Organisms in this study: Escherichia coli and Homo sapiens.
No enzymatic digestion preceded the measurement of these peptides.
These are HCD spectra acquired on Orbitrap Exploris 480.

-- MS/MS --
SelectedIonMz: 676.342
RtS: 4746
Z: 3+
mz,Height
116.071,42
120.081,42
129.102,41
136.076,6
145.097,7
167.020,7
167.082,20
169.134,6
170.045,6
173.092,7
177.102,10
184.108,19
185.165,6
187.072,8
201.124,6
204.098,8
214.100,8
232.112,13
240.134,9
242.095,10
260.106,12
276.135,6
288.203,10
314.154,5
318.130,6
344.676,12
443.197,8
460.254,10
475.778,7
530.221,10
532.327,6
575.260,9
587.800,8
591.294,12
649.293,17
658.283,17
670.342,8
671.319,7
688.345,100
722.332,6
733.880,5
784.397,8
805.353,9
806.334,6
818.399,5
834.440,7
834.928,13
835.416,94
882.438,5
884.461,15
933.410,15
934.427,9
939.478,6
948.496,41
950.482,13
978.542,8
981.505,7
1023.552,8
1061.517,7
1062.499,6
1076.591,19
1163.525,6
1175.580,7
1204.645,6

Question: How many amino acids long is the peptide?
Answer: The peptide has 17 residues.

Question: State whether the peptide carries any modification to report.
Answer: The answer is no.

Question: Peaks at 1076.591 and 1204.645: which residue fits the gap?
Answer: The residue mass of glutamine (Q) is 128.059, which matches the gap of 128.054.

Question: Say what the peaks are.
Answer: y2 at 288.203, y4 at 460.254, y5 at 591.294, y6 at 688.345, y6++ at 344.676, y7 at 835.416, y8 at 948.496, y9 at 1076.591, y10 at 1204.645, y12++ at 733.880, y14++ at 834.928, y15++ at 884.461, b2 at 260.106, b11++ at 670.342, b13++ at 784.397, y6-NH3 at 671.319, y7-NH3 at 818.399, b2-H2O at 242.095, b4-NH3 at 443.197, b6-H2O at 658.283, b7-H2O at 805.353, b7-NH3 at 806.334, b8-H2O at 933.410, b9-H2O at 1061.517, b9-NH3 at 1062.499, b10-NH3 at 1175.580, b10-H2O++ at 587.800, a2 at 232.112, internal VT at 201.124, internal FQ at 276.135, internal TTD at 318.130, immonium F at 120.081

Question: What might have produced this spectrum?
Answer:
  QMVTTDFQKIFPMGDRL, probability 99%